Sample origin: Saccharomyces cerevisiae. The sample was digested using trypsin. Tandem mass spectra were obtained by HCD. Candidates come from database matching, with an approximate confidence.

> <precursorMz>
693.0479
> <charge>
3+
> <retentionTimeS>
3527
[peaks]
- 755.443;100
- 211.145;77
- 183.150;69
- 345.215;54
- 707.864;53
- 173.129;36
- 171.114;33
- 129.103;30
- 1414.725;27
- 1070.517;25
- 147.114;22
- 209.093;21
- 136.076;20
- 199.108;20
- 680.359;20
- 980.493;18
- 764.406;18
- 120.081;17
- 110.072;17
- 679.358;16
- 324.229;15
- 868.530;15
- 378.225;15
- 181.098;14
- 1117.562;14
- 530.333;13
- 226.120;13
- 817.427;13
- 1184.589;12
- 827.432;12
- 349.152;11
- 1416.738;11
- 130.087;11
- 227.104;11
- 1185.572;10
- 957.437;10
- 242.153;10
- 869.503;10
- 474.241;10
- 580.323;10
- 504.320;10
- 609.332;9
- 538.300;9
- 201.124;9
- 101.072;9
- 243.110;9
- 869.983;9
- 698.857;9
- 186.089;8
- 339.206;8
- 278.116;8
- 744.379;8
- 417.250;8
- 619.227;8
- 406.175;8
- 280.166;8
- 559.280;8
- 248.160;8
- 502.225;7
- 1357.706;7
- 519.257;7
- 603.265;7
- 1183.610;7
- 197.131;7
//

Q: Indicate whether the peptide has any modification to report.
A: Negative.

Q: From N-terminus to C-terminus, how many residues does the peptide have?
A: 19 residues long.

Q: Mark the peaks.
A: 110.072 = immonium H | 129.103 = y1-H2O | 130.087 = y1-NH3 | 136.076 = immonium Y | 147.114 = y1 | 199.108 = a2 | 209.093 = b2-H2O | 227.104 = b2 | 248.160 = y2 | 324.229 = int IPI | 345.215 = y3 | 559.280 = y10^2+ | 679.358 = b12-NH3^2+ | 698.857 = y13-H2O^2+ | 707.864 = y13^2+ | 764.406 = y14^2+ | 817.427 = y8 | 980.493 = y9 | 1414.725 = y13

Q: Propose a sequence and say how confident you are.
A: EPIPIIPTVHYNMGGIPTK 0.99

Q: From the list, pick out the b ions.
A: b2.